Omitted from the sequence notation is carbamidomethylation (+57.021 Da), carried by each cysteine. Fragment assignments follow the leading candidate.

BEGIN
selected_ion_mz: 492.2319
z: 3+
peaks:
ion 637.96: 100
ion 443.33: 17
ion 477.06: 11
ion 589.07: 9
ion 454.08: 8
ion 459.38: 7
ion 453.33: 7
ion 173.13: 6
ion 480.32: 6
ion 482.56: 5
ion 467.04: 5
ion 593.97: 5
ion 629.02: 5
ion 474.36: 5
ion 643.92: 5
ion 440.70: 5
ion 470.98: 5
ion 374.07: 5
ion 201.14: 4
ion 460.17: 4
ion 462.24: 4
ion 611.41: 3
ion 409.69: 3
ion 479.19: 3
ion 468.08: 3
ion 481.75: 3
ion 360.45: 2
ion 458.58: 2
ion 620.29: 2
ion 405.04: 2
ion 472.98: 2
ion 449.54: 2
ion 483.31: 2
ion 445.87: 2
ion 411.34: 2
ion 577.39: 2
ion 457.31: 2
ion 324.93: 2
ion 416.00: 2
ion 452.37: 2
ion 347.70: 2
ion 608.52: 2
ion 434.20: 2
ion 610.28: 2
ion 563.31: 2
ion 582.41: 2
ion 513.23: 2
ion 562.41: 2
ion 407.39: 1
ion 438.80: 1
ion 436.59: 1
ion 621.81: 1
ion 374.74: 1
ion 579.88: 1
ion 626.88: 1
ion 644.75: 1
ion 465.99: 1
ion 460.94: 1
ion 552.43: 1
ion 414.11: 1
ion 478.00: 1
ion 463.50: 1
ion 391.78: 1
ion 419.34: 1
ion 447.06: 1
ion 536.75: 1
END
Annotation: y11(2+) 637.96; y11-H3PO4(2+) 589.07; y8(2+) 453.33; a2 173.13; y4 480.32
Likeliest peptide: SLSDS(ph)EKAPYVAK, probability 65% or SLS(ph)DSEKAPYVAK, probability 30%
Localization is not certain.
Observed mass: 1473.674 Da

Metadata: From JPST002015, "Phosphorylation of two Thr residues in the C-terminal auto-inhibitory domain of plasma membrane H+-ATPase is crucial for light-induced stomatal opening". The biological source of the sample is Arabidopsis thaliana. Experimental condition: material: guard cell protoplasts; extract: phosphopeptides (HAMMOC enrichment). The proteins were cleaved with trypsin. For these measurements the instrument was LTQ Orbitrap. Fragment m/z values are accurate only to about 0.5.